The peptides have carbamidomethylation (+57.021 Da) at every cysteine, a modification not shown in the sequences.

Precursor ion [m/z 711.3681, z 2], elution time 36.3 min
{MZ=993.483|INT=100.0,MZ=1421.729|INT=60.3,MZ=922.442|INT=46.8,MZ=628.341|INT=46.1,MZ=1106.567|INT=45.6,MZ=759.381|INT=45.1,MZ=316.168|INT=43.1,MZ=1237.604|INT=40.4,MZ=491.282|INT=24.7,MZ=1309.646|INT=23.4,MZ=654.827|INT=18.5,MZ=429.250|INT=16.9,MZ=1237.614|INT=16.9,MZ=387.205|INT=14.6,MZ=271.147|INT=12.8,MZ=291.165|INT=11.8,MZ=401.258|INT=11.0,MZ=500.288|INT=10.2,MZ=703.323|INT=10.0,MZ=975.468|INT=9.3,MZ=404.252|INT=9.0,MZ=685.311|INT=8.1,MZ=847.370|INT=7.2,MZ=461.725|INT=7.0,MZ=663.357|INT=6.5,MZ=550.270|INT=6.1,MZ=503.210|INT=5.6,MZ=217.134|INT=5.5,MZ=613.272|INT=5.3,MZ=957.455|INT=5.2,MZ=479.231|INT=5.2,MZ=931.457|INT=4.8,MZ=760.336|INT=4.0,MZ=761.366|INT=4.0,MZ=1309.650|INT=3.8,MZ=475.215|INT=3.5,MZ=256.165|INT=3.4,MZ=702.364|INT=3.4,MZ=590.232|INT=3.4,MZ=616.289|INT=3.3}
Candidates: {"IAMIAYMHSLGSK": 0.99}
Modifications: none
Chemical formula: C63H104N16O17S2
Share of listed intensity explained: 82%
Cleavages seen: 10 of 12
Precursor neutral mass: 1420.722 Da
Fragment matches:
ion	m/z
y3	291.165
b3	316.168
int. AMIA	387.205
a4	401.258
y4	404.252
b4	429.250
y8^2+	461.725
int. MIAY	479.231
y5	491.282
b5	500.288
int. AYMH	503.210
y6	628.341
y12^2+	654.827
b6	663.357
p-H2O^2+	702.364
y7	759.381
y8	922.442
b8	931.457
y9-H2O	975.468
y9	993.483
y10	1106.567
y11	1237.604
p	1421.729

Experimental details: Sampled organism(s): Caulobacter vibrioides NA1000. Sample details: strain: NA1000; material: whole cells. Protein cleavage by trypsin. Spectrometer: timsTOF Pro.